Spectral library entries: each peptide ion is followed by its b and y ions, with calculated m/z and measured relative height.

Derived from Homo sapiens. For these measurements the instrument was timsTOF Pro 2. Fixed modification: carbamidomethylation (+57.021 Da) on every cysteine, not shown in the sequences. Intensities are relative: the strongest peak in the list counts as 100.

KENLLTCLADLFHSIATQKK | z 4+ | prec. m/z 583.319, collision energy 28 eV
(485.272,44) [b4]
(504.314,48) [y4]
(586.843,100) [y10²⁺]
(598.356,55) [b5]
(644.356,61) [y11²⁺]
(736.417,84) [y13²⁺]
(816.432,63) [y14²⁺]
(859.434,86) [b7]
(866.956,64) [y15²⁺]

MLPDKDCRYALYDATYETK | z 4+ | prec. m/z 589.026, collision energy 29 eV
(245.132,55) [b2]
(248.160,56) [y2]
(321.161,67) [y5²⁺]
(377.203,39) [y3]
(457.212,33) [b4]
(495.724,50) [y8²⁺]
(540.266,83) [y4]
(552.266,71) [y9²⁺]
(590.268,82) [b9²⁺]
(625.786,29) [b10²⁺]
(641.314,91) [y5]
(682.328,89) [b11²⁺]
(700.333,13) [b6]
(712.351,54) [y6]
(763.860,100) [b12²⁺]
(821.374,46) [b13²⁺]
(827.378,70) [y7]
(827.383,78) [y13²⁺]
(856.892,51) [b14²⁺]
(884.896,48) [y14²⁺]
(907.416,36) [b15²⁺]
(988.948,48) [b16²⁺]
(990.441,21) [y8]
(1006.457,36) [y16²⁺]
(1054.983,36) [y17²⁺]
(1103.526,20) [y9]
(1174.563,16) [y10]

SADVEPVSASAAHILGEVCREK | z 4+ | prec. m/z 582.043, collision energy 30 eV
(274.103,39) [b3]
(373.172,48) [b4]
(502.214,39) [b5]
(592.287,35) [y4]
(599.267,46) [b6]
(656.346,44) [y11²⁺]
(691.356,29) [y5]
(691.864,48) [y12²⁺]
(735.380,37) [y13²⁺]
(770.899,60) [y14²⁺]
(814.415,100) [y15²⁺]
(817.905,12) [b17²⁺]
(856.405,28) [b9]
(863.949,70) [y16²⁺]
(912.475,72) [y17²⁺]
(976.997,45) [y18²⁺]
(990.504,20) [y8]
(1240.647,31) [y10]
(1469.753,38) [y13]

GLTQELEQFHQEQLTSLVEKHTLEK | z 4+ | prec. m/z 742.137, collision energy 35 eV
(442.745,12) [y7²⁺]
(592.291,100) [b10²⁺]
(642.862,17) [y11²⁺]
(699.404,9) [y12²⁺]
(771.388,7) [b7]
(827.954,13) [y14²⁺]
(884.484,21) [y7]
(891.936,33) [b15²⁺]
(891.983,15) [y15²⁺]
(1034.047,11) [y17²⁺]
(1041.529,22) [b18²⁺]
(1098.076,13) [y18²⁺]
(1183.574,13) [b10]
(1183.668,6) [y10]

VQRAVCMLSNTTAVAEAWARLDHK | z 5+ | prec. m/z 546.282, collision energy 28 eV
(284.172,21) [y2]
(357.689,21) [b6²⁺]
(384.235,15) [b3]
(399.199,13) [y3]
(423.210,20) [b7²⁺]
(455.272,35) [b4]
(463.254,18) [y7²⁺]
(479.752,21) [b8²⁺]
(498.772,18) [y8²⁺]
(512.283,8) [y4]
(523.268,20) [b9²⁺]
(554.341,48) [b5]
(563.294,48) [y9²⁺]
(580.289,5) [b10²⁺]
(598.812,68) [y10²⁺]
(630.813,25) [b11²⁺]
(648.346,57) [y11²⁺]
(668.384,5) [y5]
(681.337,6) [b12²⁺]
(683.865,100) [y12²⁺]
(714.372,25) [b6]
(716.855,10) [b13²⁺]
(734.389,20) [y13²⁺]
(739.421,19) [y6]
(784.913,14) [y14²⁺]
(841.934,9) [y15²⁺]
(845.412,53) [b7]
(885.450,12) [y16²⁺]
(925.500,11) [y7]
(941.992,22) [y17²⁺]
(958.496,22) [b8]
(996.537,11) [y8]
(1045.528,9) [b9]
(1125.580,12) [y9]
(1159.571,9) [b10]
(1196.617,11) [y10]
(1295.686,3) [y11]
(1366.723,3) [y12]

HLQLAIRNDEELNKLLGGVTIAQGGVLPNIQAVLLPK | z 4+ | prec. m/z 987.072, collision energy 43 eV
(357.250,12) [y3]
(470.334,16) [y4]
(569.402,29) [y5]
(768.498,15) [y7]
(773.969,10) [y15²⁺]
(809.488,2) [y16²⁺]
(832.515,16) [b7]
(866.030,18) [y17²⁺]
(881.582,8) [y8]
(916.554,16) [y18²⁺]
(966.088,11) [y19²⁺]
(994.599,100) [y20²⁺]
(995.625,12) [y9]
(1092.678,82) [y10]
(1205.762,22) [y11]
(1304.830,16) [y12]
(1361.851,31) [y13]
(1418.873,21) [y14]
(1546.932,16) [y15]
(1617.969,7) [y16]

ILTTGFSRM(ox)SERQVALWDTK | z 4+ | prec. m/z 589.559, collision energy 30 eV
(248.160,39) [y2]
(328.223,84) [b3]
(363.187,91) [y3]
(549.267,76) [y4]
(623.333,64) [y10²⁺]
(666.849,70) [y11²⁺]
(762.385,100) [b13²⁺]
(832.456,62) [y7]
(847.438,71) [b15²⁺]
(903.980,60) [b16²⁺]
(1054.533,57) [b18²⁺]

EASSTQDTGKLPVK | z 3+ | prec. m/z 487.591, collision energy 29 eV
(288.119,66) [b3]
(343.234,61) [y3]
(371.745,61) [y7²⁺]
(429.258,58) [y8²⁺]
(456.318,100) [y4]
(493.287,82) [y9²⁺]
(543.811,80) [y10²⁺]
(584.413,73) [y5]
(587.327,69) [y11²⁺]
(630.843,63) [y12²⁺]
(641.434,52) [y6]
(666.362,97) [y13²⁺]
(742.482,55) [y7]
(857.509,65) [y8]
(985.568,38) [y9]
(1086.615,29) [y10]

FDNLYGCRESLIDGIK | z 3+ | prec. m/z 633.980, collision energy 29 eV
(260.197,4) [y2]
(263.103,12) [b2]
(317.218,10) [y3]
(377.146,25) [b3]
(432.245,10) [y4]
(490.230,16) [b4]
(513.727,3) [b8²⁺]
(515.798,14) [y9²⁺]
(545.329,7) [y5]
(578.248,4) [b9²⁺]
(595.814,5) [y10²⁺]
(621.764,5) [b10²⁺]
(624.324,67) [y11²⁺]
(653.293,7) [b5]
(658.413,3) [y6]
(678.306,6) [b11²⁺]
(705.856,100) [y12²⁺]
(710.314,2) [b6]
(734.848,2) [b12²⁺]
(745.445,6) [y7]
(762.398,29) [y13²⁺]
(792.362,6) [b13²⁺]
(819.419,58) [y14²⁺]
(820.872,4) [b14²⁺]
(870.345,3) [b7]
(874.488,3) [y8]
(876.933,37) [y15²⁺]
(877.414,3) [b15²⁺]
(1155.489,1) [b9]
(1190.620,1) [y10]
(1242.521,1) [b10]

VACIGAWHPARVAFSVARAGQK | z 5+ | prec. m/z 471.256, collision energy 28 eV
(331.143,5) [b3]
(403.230,20) [y4]
(482.272,20) [y9²⁺]
(630.368,30) [y6]
(645.375,24) [y12²⁺]
(680.894,17) [y13²⁺]
(729.420,100) [y14²⁺]
(729.437,31) [y7]
(797.950,24) [y15²⁺]
(816.469,12) [y8]
(890.990,14) [y16²⁺]
(926.508,11) [y17²⁺]
(955.019,21) [y18²⁺]
(963.537,14) [y9]
(1034.574,16) [y10]
(1133.643,22) [y11]

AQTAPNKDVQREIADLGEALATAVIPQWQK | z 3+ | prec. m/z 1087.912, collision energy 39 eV
(275.171,68) [y2]
(686.362,93) [y5]
(726.384,38) [b13²⁺]
(799.446,100) [y6]
(898.515,52) [y7]
(1070.599,66) [y9]
(1096.569,84) [b21²⁺]
(1141.636,60) [y10]
(1209.633,61) [b11]
(1232.146,25) [b24²⁺]
(1288.688,82) [b25²⁺]
(1325.758,28) [y12]

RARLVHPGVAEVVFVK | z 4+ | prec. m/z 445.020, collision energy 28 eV
(246.181,38) [y2]
(249.169,44) [b4²⁺]
(367.233,100) [b6²⁺]
(393.250,14) [y3]
(396.237,42) [y7²⁺]
(415.759,28) [b7²⁺]
(444.270,56) [b8²⁺]
(492.318,31) [y4]
(493.804,34) [b9²⁺]
(522.808,33) [y10²⁺]
(529.323,50) [b10²⁺]
(591.386,34) [y5]
(593.844,86) [b11²⁺]
(596.399,38) [b5]
(643.378,39) [b12²⁺]
(720.429,23) [y6]
(733.458,39) [b6]
(791.466,23) [y7]
(890.535,15) [y8]
(947.556,6) [y9]

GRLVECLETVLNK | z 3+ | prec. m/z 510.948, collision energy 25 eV
(261.156,50) [y2]
(278.166,64) [b5²⁺]
(327.214,50) [b3]
(374.240,69) [y3]
(408.745,31) [y7²⁺]
(414.723,51) [b7²⁺]
(426.282,54) [b4]
(473.308,42) [y4]
(529.769,56) [b9²⁺]
(555.325,100) [b5]
(574.356,61) [y5]
(703.398,47) [y6]
(715.356,42) [b6]
(816.483,38) [y7]
(828.440,50) [b7]
(957.482,11) [b8]
(976.513,48) [y8]